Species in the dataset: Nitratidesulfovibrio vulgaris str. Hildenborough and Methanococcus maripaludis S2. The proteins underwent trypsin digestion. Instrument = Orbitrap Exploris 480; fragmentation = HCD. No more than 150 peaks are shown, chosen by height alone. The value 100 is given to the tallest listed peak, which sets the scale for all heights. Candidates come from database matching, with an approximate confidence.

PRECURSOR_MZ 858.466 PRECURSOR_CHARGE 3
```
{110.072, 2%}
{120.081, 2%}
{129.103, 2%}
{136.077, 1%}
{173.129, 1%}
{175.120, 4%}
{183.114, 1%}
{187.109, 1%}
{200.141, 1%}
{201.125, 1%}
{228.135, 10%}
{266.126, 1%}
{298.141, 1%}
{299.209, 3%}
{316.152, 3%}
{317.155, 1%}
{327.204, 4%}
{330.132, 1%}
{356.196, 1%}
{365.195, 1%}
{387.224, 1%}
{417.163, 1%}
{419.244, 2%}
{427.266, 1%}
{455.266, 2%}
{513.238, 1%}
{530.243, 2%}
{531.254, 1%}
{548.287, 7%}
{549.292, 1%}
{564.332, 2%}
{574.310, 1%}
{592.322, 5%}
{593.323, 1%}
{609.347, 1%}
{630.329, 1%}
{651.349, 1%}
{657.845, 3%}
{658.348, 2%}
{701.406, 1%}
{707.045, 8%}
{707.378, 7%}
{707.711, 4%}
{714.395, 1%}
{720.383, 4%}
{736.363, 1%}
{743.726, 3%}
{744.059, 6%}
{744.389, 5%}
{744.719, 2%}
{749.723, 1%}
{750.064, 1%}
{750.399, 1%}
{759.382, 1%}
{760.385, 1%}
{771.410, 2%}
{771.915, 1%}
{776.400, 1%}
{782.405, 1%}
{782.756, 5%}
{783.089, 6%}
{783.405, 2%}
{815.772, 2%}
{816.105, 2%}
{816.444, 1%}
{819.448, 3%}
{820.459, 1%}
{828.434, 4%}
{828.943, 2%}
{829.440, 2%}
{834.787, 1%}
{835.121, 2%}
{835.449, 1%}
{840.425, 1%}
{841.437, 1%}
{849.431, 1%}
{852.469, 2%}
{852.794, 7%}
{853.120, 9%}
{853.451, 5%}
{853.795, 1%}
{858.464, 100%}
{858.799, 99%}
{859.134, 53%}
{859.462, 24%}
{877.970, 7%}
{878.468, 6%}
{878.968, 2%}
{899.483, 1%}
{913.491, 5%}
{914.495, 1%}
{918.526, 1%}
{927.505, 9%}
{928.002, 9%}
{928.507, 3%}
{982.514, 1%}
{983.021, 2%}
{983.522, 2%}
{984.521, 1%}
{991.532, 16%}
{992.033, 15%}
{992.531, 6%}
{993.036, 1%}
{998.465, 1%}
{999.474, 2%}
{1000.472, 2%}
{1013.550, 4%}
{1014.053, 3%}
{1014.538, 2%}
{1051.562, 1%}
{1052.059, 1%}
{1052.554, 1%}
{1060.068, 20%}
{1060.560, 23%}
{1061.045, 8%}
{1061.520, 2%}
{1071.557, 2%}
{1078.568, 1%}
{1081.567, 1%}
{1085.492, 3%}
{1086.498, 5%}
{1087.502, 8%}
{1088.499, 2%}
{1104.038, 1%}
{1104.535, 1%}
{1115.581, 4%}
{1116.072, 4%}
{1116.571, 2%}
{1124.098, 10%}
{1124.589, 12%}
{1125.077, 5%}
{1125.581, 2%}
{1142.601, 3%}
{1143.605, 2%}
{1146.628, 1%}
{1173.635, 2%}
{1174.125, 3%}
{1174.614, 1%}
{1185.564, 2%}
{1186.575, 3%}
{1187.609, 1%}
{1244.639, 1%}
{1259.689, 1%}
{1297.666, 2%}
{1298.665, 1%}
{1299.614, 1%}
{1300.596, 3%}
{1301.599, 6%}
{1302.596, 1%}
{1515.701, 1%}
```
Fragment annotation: 110.072 -> immonium H, 175.120 -> y1, 200.141 -> a3, 228.135 -> b3, 266.126 -> int. QH, 299.209 -> a4, 327.204 -> b4, 365.195 -> int. VQH, 419.244 -> y3, 427.266 -> a5, 455.266 -> b5, 531.254 -> y4-17, 548.287 -> y4, 549.292 -> y4 isotope, 574.310 -> b6-18, 592.322 -> b6, 593.323 -> b6 isotope, 657.845 -> y11^2, 658.348 -> y11^2 isotope, 714.395 -> y12^2, 720.383 -> b7, 759.382 -> y6-17, 771.410 -> y13^2, 771.915 -> y13^2 isotope, 776.400 -> y6, 782.756 -> y20^3, 783.089 -> y20^3 isotope, 815.772 -> y21^3, 816.105 -> y21^3 isotope, 816.444 -> y21^3 2nd isotope, 819.448 -> b8, 828.434 -> y14^2, 828.943 -> y14^2 isotope, 829.440 -> y14^2 2nd isotope, 834.787 -> y22^3, 835.121 -> y22^3 isotope, 835.449 -> y22^3 2nd isotope, 852.469 -> precursor-18^3, 852.794 -> precursor-17^3, 858.464 -> precursor^3, 858.799 -> precursor^3 isotope, 859.134 -> precursor^3 2nd isotope, 859.462 -> precursor^3 3rd isotope, 877.970 -> y15^2, 878.468 -> y15^2 isotope, 878.968 -> y15^2 2nd isotope, 899.483 -> b17^2, 918.526 -> b9, 927.505 -> y16^2, 928.002 -> y16^2 isotope, 928.507 -> y16^2 2nd isotope, 982.514 -> y17-18^2, 983.021 -> y17-17^2, 983.522 -> y17-17^2 isotope, 991.532 -> y17^2, 992.033 -> y17^2 isotope, 992.531 -> y17^2 2nd isotope, 993.036 -> y17^2 3rd isotope, 1013.550 -> b19^2, 1014.053 -> b19^2 isotope, 1014.538 -> b10-18, 1051.562 -> y18-17^2, 1052.059 -> y18-17^2 isotope, 1052.554 -> y18-17^2 2nd isotope, 1060.068 -> y18^2, 1060.560 -> y18^2 isotope, 1115.581 -> y19-17^2, 1124.098 -> y19^2, 1173.635 -> y20^2, 1259.689 -> b12, 1297.666 -> y11-17, 1298.665 -> y11-17 isotope
Peptide: AGVVQHQVVNNLPLGRDIDEMLR
Estimated confidence: confident
Calculated mass: 2572.3544 Da
Share of listed intensity explained: 73%
From protein: Thioredoxin peroxidase (DVU_2247, Q729V1)
Order not shown by the fragments: P13-D17, I18-D19, M21-L22
Likely co-fragmented peptide: ISDVDVSSEMTEFVR/2 at m/z 857.41, with 201.125 -> b2, 316.152 -> b3, 651.349 -> y5, 998.465 -> y8, 1085.492 -> y9